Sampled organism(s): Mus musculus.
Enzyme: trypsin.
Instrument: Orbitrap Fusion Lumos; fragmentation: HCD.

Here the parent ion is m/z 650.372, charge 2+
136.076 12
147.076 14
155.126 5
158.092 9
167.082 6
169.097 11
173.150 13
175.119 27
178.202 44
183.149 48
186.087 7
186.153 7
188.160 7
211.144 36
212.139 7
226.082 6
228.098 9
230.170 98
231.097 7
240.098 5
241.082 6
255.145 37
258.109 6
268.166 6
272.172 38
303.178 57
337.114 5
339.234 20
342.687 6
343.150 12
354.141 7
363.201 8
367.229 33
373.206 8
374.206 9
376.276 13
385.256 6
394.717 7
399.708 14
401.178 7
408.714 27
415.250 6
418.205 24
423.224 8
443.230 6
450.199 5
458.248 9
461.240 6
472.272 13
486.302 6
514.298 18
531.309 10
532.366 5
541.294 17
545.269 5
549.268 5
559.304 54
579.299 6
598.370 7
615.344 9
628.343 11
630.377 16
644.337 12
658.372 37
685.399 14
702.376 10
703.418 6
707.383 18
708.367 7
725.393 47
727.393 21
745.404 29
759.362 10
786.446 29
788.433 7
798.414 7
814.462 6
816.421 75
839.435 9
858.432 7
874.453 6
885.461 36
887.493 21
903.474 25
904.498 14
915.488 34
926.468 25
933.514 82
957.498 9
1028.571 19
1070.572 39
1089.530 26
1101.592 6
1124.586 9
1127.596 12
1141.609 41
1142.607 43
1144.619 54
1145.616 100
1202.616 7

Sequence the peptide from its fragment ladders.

Precursor at m/z 650.372 and 2+, hence neutral mass 1298.729 Da.

y ions read from the C-terminal end; the starting point is water plus a proton (19.018):
y1 175.119: +156.101 = R
y2 272.172: +97.053 = P
y3 385.256: +113.084 = L/I
y5 598.370: +213.114 = a gap consistent with G + R, or N + V
y6 685.399: +87.029 = S
y7 786.446: +101.047 = T
y8 933.514: +147.068 = F
The gap from the last y ion to the whole peptide (MH+) is 366.22, which corresponds to H with the terminal +229.16

b ladder (N-terminus first), start = proton (1.007):
b1 367.229: +366.222 = H with the terminal +229.16
b2 514.298: +147.069 = F
b3 615.344: +101.046 = T
b4 702.376: +87.032 = S
b5 816.421: +114.045 = N
b6 915.488: +99.067 = V
b7 1028.571: +113.083 = L/I
Gap from the last b ion to MH+ - H2O: 253.16 = a gap consistent with P + R

The sequence assigned to this spectrum is [+229.1629]-HFTSNVLPR, and its computed mass is 1298.730 Da. The mass differences alone cannot distinguish L from I.

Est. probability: 99%
Assignments:
- y1-NH3, 158.092
- y1, 175.119
- intact tag, 230.170
- y2-NH3, 255.145
- y2, 272.172
- a1, 339.234
- b4-H2O²⁺, 342.687
- b1, 367.229
- y3, 385.256
- b5-H2O²⁺, 399.708
- b5²⁺, 408.714
- internal-FTSN, 450.199
- b6²⁺, 458.248
- a2, 486.302
- b2, 514.298
- y5, 598.370
- b3, 615.344
- y6, 685.399
- b4, 702.376
- y7, 786.446
- b5-H2O, 798.414
- b5, 816.421
- a6, 887.493
- b6, 915.488
- y8, 933.514
- b7, 1028.571